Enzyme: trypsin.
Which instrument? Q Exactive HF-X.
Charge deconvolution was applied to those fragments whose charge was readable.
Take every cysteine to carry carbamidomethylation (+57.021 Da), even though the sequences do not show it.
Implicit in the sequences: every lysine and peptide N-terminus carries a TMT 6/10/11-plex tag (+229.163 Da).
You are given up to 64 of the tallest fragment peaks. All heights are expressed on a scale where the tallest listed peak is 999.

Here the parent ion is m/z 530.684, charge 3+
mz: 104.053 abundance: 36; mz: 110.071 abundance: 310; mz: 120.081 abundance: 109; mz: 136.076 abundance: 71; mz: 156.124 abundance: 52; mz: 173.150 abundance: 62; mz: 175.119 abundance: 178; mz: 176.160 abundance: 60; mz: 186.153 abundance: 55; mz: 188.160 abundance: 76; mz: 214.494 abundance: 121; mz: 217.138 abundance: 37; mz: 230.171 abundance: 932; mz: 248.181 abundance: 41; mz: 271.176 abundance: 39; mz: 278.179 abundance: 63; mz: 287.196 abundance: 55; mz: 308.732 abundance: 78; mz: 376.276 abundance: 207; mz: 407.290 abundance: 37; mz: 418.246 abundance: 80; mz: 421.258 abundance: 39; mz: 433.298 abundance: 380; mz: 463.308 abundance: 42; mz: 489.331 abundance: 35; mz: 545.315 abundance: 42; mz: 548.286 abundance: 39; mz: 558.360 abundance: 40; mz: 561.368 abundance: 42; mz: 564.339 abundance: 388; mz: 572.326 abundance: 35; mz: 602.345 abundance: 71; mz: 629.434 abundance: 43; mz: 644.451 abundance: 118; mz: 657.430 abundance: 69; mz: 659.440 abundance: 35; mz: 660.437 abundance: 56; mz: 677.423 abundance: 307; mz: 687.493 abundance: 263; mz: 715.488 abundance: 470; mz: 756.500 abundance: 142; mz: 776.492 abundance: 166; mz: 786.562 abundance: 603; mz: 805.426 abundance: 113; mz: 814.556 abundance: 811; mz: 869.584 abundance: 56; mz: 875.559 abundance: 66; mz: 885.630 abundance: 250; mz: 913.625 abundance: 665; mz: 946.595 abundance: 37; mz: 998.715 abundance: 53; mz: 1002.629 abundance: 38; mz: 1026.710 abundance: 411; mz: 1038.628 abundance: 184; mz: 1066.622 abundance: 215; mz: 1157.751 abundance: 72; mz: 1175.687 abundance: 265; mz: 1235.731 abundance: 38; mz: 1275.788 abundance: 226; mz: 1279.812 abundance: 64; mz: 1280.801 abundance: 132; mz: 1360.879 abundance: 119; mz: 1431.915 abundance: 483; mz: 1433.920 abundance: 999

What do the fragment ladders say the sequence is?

Neutral precursor mass: 1589.030 Da, from m/z 530.684 at charge 3+.

Reading the y ions from the C-terminus, with water plus a proton (19.018) as the start:
y1 376.276: +357.258 = K(+229.16)
y2 433.298: +57.022 = G
y3 564.339: +131.041 = M
y4 677.423: +113.084 = L/I
y5 776.492: +99.069 = V
y6 875.559: +99.067 = V
y7 946.595: +71.036 = A
Remainder from the last y ion to MH+: 643.44 = a gap that may be G + K(+229.16), after taking off the terminal +229.16 (this step gives no order)

b ladder as read from the N-terminus, with a proton (1.007) as the base:
b2 644.451: +643.444 = a gap that may be G + K(+229.16), after taking off the terminal +229.16 (this step gives no order)
b3 715.488: +71.037 = A
b4 814.556: +99.068 = V
b5 913.625: +99.069 = V
b6 1026.710: +113.085 = L/I
b7 1157.751: +131.041 = M
Interval from the last b ion to the full peptide (MH+ less H2O): 414.28 = a gap that may be G + K(+229.16) (this step gives no order)

From these steps alone: (643.444 Da)AVVLMGK. L = Leu or Ile.

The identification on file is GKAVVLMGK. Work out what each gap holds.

643.444 = [TMT6plex]-GK[TMT6plex] (calculated 643.442)
Peptide mass: 1589.031 Da (calculated).

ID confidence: 99%
Marked peaks:
230.171,cleaved tag
814.556,b4
913.625,b5
786.562,a4
715.488,b3
1026.710,b6
564.339,y3
433.298,y2
677.423,y4
687.493,a3
885.630,a5
376.276,y1
776.492,y5
644.451,b2
1157.751,b7
875.559,y6
998.715,a6
946.595,y7
104.053,immonium M